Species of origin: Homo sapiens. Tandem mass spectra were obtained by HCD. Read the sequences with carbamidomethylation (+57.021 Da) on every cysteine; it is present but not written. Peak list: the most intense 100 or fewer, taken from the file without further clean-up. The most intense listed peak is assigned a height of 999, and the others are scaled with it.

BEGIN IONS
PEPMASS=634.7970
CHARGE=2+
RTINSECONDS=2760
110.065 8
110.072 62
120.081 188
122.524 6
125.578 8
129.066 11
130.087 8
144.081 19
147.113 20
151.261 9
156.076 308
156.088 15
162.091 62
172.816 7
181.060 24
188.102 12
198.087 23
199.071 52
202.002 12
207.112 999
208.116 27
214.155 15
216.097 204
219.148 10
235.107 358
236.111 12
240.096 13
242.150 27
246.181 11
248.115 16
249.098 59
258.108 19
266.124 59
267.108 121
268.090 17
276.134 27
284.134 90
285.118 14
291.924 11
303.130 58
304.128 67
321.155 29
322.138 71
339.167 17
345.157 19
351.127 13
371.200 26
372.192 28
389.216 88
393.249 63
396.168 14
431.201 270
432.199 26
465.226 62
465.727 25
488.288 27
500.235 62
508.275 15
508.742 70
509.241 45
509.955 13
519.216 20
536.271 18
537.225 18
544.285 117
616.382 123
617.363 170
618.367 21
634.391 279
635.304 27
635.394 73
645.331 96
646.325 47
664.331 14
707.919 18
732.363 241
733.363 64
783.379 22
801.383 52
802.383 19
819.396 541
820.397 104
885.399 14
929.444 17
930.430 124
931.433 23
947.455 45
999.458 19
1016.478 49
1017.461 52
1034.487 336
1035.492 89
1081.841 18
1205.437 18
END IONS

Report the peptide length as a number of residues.
11 amino acid residues.

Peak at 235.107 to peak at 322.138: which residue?
The observed gap, 87.031, agrees with the residue mass of serine (S), 87.032.

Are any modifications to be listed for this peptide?
No, none to report.

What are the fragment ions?
156.076	y1 +H
284.134	y2 +Q
431.201	y3 +F
544.285	y4 +L
645.331	y5 +T
732.363	y6 +S
819.396	y7 +S
947.455	y8 +Q
1034.487	y9 +S
235.107	b2 +SF
322.138	b3 +S
537.225	b5 +QS
266.124	y2-H2O
267.108	y2-NH3
801.383	y7-H2O
929.444	y8-H2O
930.430	y8-NH3
465.226	y8-H2O^2
1016.478	y9-H2O
1017.461	y9-NH3
508.742	y9-H2O^2
304.128	b3-H2O
519.216	b5-H2O
207.112	a2
188.102	int(SQ-CO)
198.087	int(SQ-H2O)
216.097	int(SQ)
276.134	int(FQ)
285.118	int(SQS-H2O)
303.130	int(SQS)
389.216	int(LFQ)
110.072	imm(H)
120.081	imm(F)
208.116	a2 iso1
236.111	b2 iso1
465.727	y8-H2O^2 iso1
509.241	y9-H2O^2 iso1
733.363	y6 iso1
802.383	y7-H2O iso1
820.397	y7 iso1
931.433	y8-NH3 iso1
1035.492	y9 iso1

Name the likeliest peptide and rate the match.
SFSQSSTLFQH (confident, 99%)

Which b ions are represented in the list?
b2, b3 and b5.

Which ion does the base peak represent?
m/z: 207.112 | Ion: a2 | Description: the first 2 residues (SF), charge 1+, minus CO